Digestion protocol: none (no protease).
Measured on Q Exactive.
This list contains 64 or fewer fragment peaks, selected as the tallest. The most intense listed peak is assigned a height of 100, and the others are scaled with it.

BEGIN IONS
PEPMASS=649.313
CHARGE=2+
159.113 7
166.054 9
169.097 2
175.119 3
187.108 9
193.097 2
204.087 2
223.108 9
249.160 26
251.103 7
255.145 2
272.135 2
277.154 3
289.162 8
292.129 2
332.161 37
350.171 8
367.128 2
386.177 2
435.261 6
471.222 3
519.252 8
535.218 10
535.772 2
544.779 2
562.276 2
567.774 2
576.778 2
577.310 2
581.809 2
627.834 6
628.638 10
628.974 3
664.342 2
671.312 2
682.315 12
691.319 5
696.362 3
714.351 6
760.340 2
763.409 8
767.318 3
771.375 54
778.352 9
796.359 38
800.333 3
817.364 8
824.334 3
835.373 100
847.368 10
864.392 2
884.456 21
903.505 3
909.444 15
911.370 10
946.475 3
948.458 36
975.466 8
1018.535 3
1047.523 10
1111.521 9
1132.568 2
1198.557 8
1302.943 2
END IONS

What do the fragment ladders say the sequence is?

The precursor is at m/z 649.313, its charge is 2+, and its neutral mass is 1296.611 Da.

The y series is read from the C-terminus and starts from water plus a proton (19.018):
y1 166.054: +147.036 = M(+15.99)
y3 367.128: +201.074 = a mass that would fit N + S
y5 535.218: +168.090 = a mass that would fit A + P
y6 691.319: +156.101 = R
y7 778.352: +87.033 = S
y8 835.373: +57.021 = G
y9 948.458: +113.085 = L/I
y10 1111.521: +163.063 = Y
y11 1198.557: +87.036 = S
Gap from the last y ion to MH+: 99.06 = V

b ladder (N-terminus first), start = proton (1.007):
b2 187.108: +186.101 = a mass that would fit S + V
b3 350.171: +163.063 = Y
b(n) 763.409: +413.238 = a gap of unknown composition
b(n) 1018.535: +255.126 = a gap of unknown composition
b(n) 1132.568: +114.033 = N
What is left from the last b ion to MH+ less water: 147.04 = M(+15.99)

Across the two ladders, b 1018.535 to the complement of y 367.128: 87.04 = S

That gives VSYLGSR[gap 168.090]SNM[Oxidation]; these steps do not settle the rest. Read L as L or I.

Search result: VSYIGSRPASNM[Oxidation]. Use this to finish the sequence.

Gap 168.090 -> PA (168.090)
Whole peptide: calculated 1296.613 Da, measured 1296.611.

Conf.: 99%
Ions assigned:
m/z 835.373: y8
m/z 771.375: y8-CH4SO
m/z 332.161: b3-H2O
m/z 948.458: y9
m/z 249.160: internal YI-CO
m/z 884.456: y9-CH4SO
m/z 1047.523: y10-CH4SO
m/z 535.218: y5
m/z 166.054: y1
m/z 778.352: y7
m/z 187.108: b2
m/z 1111.521: y10
m/z 223.108: internal SY-CO
m/z 350.171: b3
m/z 817.364: y8-H2O
m/z 763.409: b7
m/z 1198.557: y11
m/z 159.113: a2
m/z 251.103: internal SY
m/z 714.351: y7-CH4SO
m/z 691.319: y6
m/z 1018.535: b10
m/z 471.222: y5-CH4SO
m/z 277.154: internal YI
m/z 760.340: y7-H2O
m/z 367.128: y3
m/z 169.097: b2-H2O
m/z 1132.568: b11